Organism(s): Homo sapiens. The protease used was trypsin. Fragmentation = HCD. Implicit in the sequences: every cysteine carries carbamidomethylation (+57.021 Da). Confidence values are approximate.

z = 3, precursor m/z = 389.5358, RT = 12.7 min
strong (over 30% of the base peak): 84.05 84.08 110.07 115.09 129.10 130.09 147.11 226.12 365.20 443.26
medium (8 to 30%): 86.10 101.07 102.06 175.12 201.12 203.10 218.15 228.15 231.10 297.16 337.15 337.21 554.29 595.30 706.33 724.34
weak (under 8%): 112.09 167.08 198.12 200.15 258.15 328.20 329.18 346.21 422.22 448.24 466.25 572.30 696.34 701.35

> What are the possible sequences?
1. RAHTEEPQAK (prob. 0.99)

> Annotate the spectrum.
- Imm-K-17, 84.08
- y_1-18, 129.10
- Imm-H, 110.07
- b_3, 365.20
- y_1-17, 130.09
- Imm-E-18, 84.05
- y_1, 147.11
- y_4, 443.26
- internal PQ, 226.12
- Imm-E, 102.06
- b_6, 724.34
- y_2, 218.15
- b_2, 228.15
- a_3, 337.21
- internal TE-28, 203.10
- internal PQA, 297.16
- y_2-17, 201.12
- y_5-18, 554.29
- Imm-Q, 101.07
- b_6-18, 706.33
- b_5, 595.30
- internal TE, 231.10
- internal PQ-28, 198.12
- Imm-R-17, 112.09
- a_6, 696.34
- y_3-17, 329.18
- y_3-18, 328.20
- y_5, 572.30
- b_4, 466.25
- b_4-18, 448.24
- y_3, 346.21
- y_6, 701.35
- a_2, 200.15